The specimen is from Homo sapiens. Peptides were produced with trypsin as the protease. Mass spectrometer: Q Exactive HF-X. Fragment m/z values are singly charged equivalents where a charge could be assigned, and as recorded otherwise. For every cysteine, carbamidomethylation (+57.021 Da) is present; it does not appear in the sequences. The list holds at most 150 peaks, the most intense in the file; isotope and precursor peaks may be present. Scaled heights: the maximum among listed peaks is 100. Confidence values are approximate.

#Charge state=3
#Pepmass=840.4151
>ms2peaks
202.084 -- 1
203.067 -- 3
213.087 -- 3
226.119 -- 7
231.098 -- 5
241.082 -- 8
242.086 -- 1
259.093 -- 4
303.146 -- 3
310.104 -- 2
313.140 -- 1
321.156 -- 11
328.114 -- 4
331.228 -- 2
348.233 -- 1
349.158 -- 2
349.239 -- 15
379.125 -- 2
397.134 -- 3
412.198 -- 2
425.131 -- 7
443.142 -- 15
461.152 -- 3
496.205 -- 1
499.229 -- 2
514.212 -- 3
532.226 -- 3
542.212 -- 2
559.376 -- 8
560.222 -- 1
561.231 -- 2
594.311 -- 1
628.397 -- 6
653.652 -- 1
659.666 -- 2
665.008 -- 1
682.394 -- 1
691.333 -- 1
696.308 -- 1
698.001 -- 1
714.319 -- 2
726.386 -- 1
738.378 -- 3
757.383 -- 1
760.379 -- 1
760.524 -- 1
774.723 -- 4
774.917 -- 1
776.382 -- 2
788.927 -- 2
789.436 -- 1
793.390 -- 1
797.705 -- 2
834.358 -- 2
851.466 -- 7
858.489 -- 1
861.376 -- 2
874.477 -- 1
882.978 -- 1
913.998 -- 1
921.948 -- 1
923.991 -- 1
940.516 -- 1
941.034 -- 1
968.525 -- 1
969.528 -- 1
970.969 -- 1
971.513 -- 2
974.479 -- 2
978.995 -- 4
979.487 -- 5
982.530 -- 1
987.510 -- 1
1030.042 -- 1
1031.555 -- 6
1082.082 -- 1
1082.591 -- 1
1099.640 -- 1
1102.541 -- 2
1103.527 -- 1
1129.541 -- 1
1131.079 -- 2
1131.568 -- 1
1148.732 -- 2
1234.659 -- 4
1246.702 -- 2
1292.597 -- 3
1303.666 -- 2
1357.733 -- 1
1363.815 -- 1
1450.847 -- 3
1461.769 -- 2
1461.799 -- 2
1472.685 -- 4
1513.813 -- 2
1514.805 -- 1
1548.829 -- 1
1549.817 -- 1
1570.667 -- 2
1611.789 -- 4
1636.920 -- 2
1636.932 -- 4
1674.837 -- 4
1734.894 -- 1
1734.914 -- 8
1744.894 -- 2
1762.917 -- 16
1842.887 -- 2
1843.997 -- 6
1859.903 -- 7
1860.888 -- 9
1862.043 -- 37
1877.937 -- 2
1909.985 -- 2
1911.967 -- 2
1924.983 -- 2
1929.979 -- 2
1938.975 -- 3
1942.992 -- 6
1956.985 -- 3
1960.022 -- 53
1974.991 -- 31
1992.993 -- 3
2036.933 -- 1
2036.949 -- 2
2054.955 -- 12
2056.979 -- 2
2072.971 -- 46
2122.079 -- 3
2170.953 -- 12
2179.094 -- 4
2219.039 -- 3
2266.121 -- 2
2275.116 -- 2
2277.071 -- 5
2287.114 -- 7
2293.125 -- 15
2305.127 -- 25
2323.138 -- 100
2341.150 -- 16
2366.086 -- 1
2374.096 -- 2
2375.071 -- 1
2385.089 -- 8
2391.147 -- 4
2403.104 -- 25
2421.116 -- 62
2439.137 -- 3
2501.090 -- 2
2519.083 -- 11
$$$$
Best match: EESDVPQWSSQFLQK(+4.03)S(+79.97)PLPTK(+4.03) (very strong)
Mods: a SILAC label on K15, phosphorylation on S16 and a SILAC label on K21; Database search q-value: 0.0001
Marked peaks: 231.098 [a_2] | 241.082 [b_2-H2O] | 242.086 [b_2-H2O M+1] | 259.093 [b_2] | 328.114 [b_3-H2O] | 331.228 [y_3-H2O] | 349.239 [y_3] | 412.198 [internal PQW] | 443.142 [b_4-H2O] | 461.152 [b_4] | 499.229 [internal PQWS] | 532.226 [a_5] | 542.212 [b_5-H2O] | 559.376 [y_5] | 560.222 [b_5] | 628.397 [y_6-H3PO4] | 714.319 [internal PQWSSQ] | 760.524 [y_7-H3PO4] | 774.917 [y_13(2+)] | 858.489 [y_7] | 969.528 [y_8-NH3] | 971.513 [y_16-H2O(2+)] | 1030.042 [y_17(2+)] | 1082.082 [y_19-H3PO4(2+)] | 1082.591 [y_19-H3PO4(2+) M+1] | 1099.640 [y_9] | 1131.079 [y_19(2+)] | 1148.732 [y_10-H3PO4] | 1246.702 [y_10] | 1357.733 [y_11-NH3] | 1363.815 [y_12-H3PO4] | 1450.847 [y_13-H3PO4] | 1461.799 [y_12] | 1548.829 [y_13] | 1636.932 [y_14-H3PO4] | 1734.914 [y_14] | 1862.043 [y_16-H3PO4] | 1942.992 [y_16-NH3] | 1960.022 [y_16]